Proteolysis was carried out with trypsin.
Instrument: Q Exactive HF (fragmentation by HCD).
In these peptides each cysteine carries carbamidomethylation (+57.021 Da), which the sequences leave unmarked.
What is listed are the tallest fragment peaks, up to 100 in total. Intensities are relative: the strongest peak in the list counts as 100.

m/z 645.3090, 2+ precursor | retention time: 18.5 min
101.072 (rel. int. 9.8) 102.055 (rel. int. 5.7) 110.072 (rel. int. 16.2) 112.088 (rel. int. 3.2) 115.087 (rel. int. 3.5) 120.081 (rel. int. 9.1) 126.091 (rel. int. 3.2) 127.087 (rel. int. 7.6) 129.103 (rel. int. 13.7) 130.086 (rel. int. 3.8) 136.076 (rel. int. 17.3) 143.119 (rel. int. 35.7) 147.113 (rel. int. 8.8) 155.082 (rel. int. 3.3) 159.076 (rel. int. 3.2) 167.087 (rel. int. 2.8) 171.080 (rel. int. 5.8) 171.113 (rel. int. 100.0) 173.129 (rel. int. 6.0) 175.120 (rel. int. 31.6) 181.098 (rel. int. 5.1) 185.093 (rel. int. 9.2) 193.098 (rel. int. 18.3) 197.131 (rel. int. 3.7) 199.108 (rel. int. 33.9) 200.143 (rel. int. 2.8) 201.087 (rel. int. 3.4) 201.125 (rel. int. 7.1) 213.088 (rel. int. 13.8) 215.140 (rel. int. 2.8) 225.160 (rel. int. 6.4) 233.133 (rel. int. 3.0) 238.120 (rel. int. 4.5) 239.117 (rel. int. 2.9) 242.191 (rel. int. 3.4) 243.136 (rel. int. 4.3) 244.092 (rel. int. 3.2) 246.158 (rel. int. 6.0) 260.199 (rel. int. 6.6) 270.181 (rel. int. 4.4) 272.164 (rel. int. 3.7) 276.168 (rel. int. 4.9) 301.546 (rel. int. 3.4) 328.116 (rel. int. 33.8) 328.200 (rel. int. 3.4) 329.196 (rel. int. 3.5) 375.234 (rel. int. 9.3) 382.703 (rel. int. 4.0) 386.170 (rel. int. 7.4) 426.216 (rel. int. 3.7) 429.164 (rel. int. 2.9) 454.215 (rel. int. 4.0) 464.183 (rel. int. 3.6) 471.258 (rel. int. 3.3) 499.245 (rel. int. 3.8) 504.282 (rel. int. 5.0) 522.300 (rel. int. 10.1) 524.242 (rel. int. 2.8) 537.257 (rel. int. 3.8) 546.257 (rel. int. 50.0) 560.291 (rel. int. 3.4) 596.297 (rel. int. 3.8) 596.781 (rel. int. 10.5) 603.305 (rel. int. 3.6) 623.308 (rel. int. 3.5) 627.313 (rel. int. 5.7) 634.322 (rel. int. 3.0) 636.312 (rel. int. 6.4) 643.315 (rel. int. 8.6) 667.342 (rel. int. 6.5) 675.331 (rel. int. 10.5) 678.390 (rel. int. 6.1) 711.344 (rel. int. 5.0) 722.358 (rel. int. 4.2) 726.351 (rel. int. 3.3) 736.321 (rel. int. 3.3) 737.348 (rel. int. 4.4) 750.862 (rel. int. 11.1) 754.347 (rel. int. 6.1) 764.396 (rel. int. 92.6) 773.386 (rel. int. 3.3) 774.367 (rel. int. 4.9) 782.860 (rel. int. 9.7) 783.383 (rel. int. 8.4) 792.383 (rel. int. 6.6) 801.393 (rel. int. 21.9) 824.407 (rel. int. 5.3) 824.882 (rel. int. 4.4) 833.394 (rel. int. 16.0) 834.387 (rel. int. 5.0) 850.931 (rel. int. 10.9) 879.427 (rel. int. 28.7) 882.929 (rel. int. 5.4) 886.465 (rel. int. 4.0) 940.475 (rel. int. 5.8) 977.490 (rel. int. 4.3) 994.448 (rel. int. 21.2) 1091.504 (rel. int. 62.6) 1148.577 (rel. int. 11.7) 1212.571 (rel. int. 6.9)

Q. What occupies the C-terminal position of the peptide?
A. Arginine, written R.

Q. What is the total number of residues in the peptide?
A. 11 residues long.

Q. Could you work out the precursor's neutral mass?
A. Multiplying (m/z − 1.00728) by 2 gives a neutral mass of 1288.603 Da.

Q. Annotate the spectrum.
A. y1 (175.12), y2 (276.17), y3 (375.23), y4 (504.28), y5 (667.34), y6 (764.40), y6++ (382.70), y7 (879.43), y8 (994.45), y9 (1091.50), y9++ (546.26), y10++ (596.78), b2 (199.11), y9-H2O++ (537.26), b2-H2O (181.10), a2 (171.11), internal-VT-CO (173.13), internal-PD-CO (185.09), internal-VT (201.13), internal-PD (213.09), internal-PDD (328.12), internal-TPDD (429.16), E immonium (102.06), R-NH3 immonium (112.09), Y immonium (136.08)

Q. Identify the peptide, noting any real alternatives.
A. PTPDDPYEVTR
ID confidence: 99%

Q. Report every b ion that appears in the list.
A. b2.

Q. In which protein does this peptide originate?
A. N-acyl-aromatic-L-amino acid amidohydrolase (carboxylate-forming) (ACY3, Q96HD9), residues 82 to 92.

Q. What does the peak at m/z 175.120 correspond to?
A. Identity of m/z 175.120: y1 - the last residue (R), charge 1+.